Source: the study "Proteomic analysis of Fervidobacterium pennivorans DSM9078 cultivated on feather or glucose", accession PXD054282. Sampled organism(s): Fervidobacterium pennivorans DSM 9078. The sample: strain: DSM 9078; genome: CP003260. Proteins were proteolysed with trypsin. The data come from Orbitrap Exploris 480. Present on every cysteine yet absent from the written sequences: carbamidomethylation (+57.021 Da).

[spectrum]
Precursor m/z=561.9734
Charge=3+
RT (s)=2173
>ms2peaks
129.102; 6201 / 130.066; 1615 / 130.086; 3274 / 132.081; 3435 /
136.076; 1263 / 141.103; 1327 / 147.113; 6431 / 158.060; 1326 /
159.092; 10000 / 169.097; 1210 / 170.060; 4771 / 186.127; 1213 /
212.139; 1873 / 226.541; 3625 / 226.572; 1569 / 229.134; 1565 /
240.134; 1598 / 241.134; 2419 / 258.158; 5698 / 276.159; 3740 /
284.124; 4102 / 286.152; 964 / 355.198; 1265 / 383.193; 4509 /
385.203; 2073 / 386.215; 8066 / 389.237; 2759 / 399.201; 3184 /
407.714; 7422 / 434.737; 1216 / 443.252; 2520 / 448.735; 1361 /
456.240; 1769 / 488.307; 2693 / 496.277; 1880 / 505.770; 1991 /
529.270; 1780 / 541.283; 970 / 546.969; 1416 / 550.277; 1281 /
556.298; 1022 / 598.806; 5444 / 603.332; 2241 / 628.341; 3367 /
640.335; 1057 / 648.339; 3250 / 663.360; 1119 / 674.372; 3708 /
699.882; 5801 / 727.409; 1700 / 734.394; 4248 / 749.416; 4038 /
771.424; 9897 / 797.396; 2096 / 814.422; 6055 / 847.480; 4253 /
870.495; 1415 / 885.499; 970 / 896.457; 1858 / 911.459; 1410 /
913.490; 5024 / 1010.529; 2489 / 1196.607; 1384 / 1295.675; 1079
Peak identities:
ion	m/z
y1 +K	147.113
y2 +E	276.159
y3 +I	389.237
y4 +V	488.307
y5 +D	603.332
y6 +A	674.372
y7 +P	771.424
y7++	386.215
y8 +V	870.495
y12++	699.882
y13++ +V	749.416
b2 +WV	286.152
b6	814.422
b6++	407.714
b7 +V	913.490
b8 +P	1010.529
b8++	505.770
b10 +AD	1196.607
b10++	598.806
b11 +V	1295.675
b11++	648.339
y1-H2O	129.102
y1-NH3	130.086
y2-NH3++	130.066
b6-NH3	797.396
b6-NH3++	399.201
b7-NH3	896.457
b7-NH3++	448.735
a2	258.158
a7	885.499
parent-NH3+++	556.298
internal PA-CO	141.103
internal PA	169.097
internal PAD	284.124
internal DVPA	383.193
internal PADVI	496.277
internal KRED	529.270
imm. W	159.092
First choice: WVKREDVPADVIEK
Chance of being right: 99%
Other possibilities: none
Modifications: none
Theoretical neutral mass: 1682.8992 Da
Error: -0.5 ppm
Matched intensity: 72%
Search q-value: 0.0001
Protein's organism: Fervidobacterium pennivorans
Observed mass: 1682.898 Da